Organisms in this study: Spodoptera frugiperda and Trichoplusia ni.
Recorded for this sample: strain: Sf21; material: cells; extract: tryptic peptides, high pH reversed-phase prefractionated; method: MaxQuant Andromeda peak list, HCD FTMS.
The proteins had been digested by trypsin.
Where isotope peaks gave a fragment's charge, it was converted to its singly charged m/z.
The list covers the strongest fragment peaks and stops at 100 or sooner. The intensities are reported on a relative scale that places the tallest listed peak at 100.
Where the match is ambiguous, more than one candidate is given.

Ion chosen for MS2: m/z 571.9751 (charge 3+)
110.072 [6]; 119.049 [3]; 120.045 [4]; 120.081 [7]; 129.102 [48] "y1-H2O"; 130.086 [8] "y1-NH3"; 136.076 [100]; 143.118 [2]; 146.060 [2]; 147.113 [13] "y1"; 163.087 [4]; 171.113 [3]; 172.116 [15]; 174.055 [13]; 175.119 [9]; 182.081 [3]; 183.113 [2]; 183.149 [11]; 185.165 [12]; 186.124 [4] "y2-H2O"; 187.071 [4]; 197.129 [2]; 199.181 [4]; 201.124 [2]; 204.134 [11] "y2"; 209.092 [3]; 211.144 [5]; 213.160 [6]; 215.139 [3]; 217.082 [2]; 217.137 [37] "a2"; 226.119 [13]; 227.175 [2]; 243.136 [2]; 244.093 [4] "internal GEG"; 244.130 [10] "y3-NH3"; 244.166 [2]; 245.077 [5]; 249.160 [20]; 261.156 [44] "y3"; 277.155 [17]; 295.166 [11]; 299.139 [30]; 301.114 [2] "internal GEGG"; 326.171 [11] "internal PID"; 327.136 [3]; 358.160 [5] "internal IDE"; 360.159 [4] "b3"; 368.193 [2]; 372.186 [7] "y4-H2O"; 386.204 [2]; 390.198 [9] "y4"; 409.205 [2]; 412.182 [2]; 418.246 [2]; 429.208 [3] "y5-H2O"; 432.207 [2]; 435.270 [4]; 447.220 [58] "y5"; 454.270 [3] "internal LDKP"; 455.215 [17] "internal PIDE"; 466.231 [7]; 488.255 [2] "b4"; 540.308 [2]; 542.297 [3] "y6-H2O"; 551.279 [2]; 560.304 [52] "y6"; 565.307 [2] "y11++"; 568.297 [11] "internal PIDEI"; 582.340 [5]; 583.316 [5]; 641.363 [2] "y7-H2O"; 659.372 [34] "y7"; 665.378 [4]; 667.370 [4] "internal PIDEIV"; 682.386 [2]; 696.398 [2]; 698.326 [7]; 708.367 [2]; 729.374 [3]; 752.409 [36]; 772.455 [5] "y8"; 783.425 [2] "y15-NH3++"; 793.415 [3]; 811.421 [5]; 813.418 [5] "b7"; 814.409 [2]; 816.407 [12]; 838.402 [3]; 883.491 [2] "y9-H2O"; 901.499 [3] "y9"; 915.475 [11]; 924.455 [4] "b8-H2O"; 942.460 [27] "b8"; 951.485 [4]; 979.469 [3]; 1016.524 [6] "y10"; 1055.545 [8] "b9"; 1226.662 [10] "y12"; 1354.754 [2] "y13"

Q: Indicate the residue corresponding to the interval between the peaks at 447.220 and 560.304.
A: The match is leucine or isoleucine (L/I): gap 113.084, residue mass 113.084.

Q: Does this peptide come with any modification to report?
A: The answer is no.

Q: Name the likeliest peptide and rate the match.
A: MLDKPIDEIVLGEGGK
Certainty: 0.99

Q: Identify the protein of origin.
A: Rab GDP dissociation inhibitor (LOC118263272, A0A2H1WXM1, Spodoptera frugiperda), residues 249 to 264; number of other genes with the same peptide: 1.